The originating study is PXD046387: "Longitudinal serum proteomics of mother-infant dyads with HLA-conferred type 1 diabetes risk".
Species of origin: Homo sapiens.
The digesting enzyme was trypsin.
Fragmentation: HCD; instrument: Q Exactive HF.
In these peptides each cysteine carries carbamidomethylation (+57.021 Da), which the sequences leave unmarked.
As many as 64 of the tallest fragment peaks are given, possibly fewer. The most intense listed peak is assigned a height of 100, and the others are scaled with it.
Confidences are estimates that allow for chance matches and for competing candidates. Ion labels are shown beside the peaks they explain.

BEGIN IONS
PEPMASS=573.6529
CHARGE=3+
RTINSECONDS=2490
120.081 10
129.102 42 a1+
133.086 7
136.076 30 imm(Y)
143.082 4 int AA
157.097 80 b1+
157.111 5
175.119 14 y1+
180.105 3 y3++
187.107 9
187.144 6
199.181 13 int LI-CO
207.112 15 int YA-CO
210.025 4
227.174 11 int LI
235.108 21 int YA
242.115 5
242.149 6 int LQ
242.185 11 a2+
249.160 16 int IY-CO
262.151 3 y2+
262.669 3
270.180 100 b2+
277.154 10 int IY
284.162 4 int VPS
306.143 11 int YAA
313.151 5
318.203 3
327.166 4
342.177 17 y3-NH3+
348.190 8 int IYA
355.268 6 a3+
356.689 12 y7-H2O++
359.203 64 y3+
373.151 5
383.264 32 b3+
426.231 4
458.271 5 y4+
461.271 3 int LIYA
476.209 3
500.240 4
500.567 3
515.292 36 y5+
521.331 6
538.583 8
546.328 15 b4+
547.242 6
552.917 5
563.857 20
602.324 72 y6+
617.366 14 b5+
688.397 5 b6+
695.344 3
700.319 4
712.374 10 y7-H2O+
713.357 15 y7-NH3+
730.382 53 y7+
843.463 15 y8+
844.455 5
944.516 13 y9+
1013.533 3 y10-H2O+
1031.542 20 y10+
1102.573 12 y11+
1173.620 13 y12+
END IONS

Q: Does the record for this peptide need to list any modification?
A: Affirmative: carbamylation on the N-terminus.

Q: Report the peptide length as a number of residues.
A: 16 residues in total.

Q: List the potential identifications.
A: (carb)-LLIYAASTLQSGVPSR
Certainty: 0.90